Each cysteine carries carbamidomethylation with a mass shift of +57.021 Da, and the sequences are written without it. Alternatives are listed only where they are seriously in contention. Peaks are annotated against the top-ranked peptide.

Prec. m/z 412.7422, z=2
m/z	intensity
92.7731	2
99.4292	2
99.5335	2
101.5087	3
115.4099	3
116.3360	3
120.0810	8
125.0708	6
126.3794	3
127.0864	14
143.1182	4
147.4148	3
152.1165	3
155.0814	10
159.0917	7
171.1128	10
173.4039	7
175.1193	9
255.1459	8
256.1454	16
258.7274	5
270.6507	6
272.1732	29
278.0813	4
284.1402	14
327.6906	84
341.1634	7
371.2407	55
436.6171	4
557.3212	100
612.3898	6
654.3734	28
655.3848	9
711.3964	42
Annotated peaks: 175.1193 y1 | 272.1732 y2 | 371.2407 y3 | 557.3212 y4 | 654.3734 y5 | 327.6906 y5++ | 711.3964 y6 | 171.1128 b2 | 255.1459 y2-NH3 | 270.6507 y4-NH3++ | 143.1182 a2 | 127.0864 internal GP-CO | 155.0814 internal GP | 256.1454 internal PW-CO | 284.1402 internal PW | 341.1634 internal GPW | 159.0917 immonium W
Candidate sequences:
1) LGPWVPR: 99%
PTMs: none; Explained intensity: 86%; Cleavages seen: 6 of 6; Source protein: Leucine-binding protein domain-containing protein (FEAC_01550, A0A0D8FY18); Taxon: Ferrimicrobium acidiphilum; Order not shown by the fragments: none

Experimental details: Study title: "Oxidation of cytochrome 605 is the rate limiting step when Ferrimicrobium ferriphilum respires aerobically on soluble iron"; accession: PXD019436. Species: Ferrimicrobium acidiphilum DSM 19497. The sample: strain: DSM 19497; material: cells. Peptides were produced with trypsin as the protease. Instrument: Orbitrap Fusion, HCD.